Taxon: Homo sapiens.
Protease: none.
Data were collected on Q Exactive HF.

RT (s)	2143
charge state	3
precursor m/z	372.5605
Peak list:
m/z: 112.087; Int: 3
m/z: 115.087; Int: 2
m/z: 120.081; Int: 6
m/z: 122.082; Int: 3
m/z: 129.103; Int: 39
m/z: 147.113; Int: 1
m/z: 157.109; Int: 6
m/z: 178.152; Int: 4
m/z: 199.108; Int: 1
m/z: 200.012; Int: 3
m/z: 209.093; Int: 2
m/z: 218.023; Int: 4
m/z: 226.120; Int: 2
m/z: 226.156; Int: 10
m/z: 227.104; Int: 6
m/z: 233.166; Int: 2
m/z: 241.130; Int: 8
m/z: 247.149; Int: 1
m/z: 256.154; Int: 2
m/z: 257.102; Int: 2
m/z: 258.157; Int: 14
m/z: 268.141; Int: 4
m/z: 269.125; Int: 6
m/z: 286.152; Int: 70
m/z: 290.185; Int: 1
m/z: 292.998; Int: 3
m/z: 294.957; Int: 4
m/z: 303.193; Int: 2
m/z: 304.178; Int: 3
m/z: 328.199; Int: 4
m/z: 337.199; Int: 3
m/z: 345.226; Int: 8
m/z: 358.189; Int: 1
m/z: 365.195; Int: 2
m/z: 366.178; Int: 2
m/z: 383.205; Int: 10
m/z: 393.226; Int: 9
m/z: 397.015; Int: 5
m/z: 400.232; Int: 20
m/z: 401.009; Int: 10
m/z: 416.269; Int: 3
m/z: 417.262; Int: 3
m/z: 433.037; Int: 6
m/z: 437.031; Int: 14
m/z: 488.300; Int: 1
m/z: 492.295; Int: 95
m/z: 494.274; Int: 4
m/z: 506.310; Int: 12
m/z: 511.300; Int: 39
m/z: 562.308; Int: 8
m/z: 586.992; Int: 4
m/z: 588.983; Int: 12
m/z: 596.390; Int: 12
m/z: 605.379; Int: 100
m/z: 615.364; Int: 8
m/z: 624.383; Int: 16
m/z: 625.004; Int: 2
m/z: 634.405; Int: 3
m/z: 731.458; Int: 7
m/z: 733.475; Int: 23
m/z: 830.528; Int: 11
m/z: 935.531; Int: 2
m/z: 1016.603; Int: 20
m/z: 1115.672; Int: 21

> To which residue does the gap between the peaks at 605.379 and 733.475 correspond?
For a gap of 128.096, the match is lysine (K), with residue mass 128.095.

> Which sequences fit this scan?
REPKLFRAV
Estimated confidence: high, 99%

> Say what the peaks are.
112.09 immonium R-NH3, 120.08 immonium F, 199.11 int(EP-CO), 209.09 int(EP-H2O), 226.16 int(PK), 227.10 int(EP), 247.15 b4-H2O 2+, 256.15 b4 2+, 258.16 a2, 268.14 b2-H2O, 269.13 b2-NH3, 286.15 b2, 303.19 y5 2+, 304.18 int(FR), 328.20 y3-NH3, 345.23 y3, 365.20 b3-H2O, 366.18 b3-NH3, 383.21 b3, 417.26 int(LFR), 488.30 int(LFRA), 492.30 y4, 494.27 b4-NH3, 511.30 b4, 596.39 a5, 605.38 y5, 624.38 b5, 733.48 y6, 830.53 y7, 1115.67 prec

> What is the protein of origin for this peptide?
Serine/threonine-protein phosphatase 6 catalytic subunit (PPP6C, O00743), residues 280 to 288.